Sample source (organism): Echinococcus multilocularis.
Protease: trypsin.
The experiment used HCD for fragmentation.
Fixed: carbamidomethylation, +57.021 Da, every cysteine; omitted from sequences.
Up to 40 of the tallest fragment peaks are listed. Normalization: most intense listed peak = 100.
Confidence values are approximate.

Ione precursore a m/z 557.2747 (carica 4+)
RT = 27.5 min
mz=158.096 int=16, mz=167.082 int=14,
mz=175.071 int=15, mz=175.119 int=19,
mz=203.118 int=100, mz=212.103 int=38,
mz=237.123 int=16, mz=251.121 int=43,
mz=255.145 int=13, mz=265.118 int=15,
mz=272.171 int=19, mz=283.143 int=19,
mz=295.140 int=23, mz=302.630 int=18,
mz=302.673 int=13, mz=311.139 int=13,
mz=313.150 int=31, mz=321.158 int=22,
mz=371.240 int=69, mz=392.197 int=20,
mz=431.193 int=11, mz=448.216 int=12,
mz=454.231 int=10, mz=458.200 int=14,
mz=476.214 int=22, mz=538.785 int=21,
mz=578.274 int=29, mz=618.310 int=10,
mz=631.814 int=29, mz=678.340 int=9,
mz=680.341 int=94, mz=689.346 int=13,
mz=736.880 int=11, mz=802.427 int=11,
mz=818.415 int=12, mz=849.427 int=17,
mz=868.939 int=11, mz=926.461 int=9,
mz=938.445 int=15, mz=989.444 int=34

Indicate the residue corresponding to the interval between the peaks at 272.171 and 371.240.
The residue mass of valine (V) is 99.068, which matches the gap of 99.069.

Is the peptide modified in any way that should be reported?
Negative.

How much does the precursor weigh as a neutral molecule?
Taking the proton mass 1.00728 off the m/z and then multiplying by 4 gives 2225.070 Da.

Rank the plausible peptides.
  FMPNTYIPGEARPEHDVPR, 99%

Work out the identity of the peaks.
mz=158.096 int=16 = ?, mz=167.082 int=14 = ?,
mz=175.071 int=15 = ?, mz=175.119 int=19 = y1,
mz=203.118 int=100 = ?, mz=212.103 int=38 = ?,
mz=237.123 int=16 = ?, mz=251.121 int=43 = a2,
mz=255.145 int=13 = y2-NH3, mz=265.118 int=15 = ?,
mz=272.171 int=19 = y2, mz=283.143 int=19 = ?,
mz=295.140 int=23 = int(PNT-H2O), mz=302.630 int=18 = ?,
mz=302.673 int=13 = ?, mz=311.139 int=13 = ?,
mz=313.150 int=31 = int(PNT), mz=321.158 int=22 = ?,
mz=371.240 int=69 = y3, mz=392.197 int=20 = ?,
mz=431.193 int=11 = ?, mz=448.216 int=12 = ?,
mz=454.231 int=10 = ?, mz=458.200 int=14 = ?,
mz=476.214 int=22 = int(PNTY), mz=538.785 int=21 = y9^2+,
mz=578.274 int=29 = ?, mz=618.310 int=10 = ?,
mz=631.814 int=29 = y11^2+, mz=678.340 int=9 = ?,
mz=680.341 int=94 = y12^2+, mz=689.346 int=13 = ?,
mz=736.880 int=11 = y13^2+, mz=802.427 int=11 = ?,
mz=818.415 int=12 = y14^2+, mz=849.427 int=17 = y7,
mz=868.939 int=11 = y15^2+, mz=926.461 int=9 = ?,
mz=938.445 int=15 = ?, mz=989.444 int=34 = ?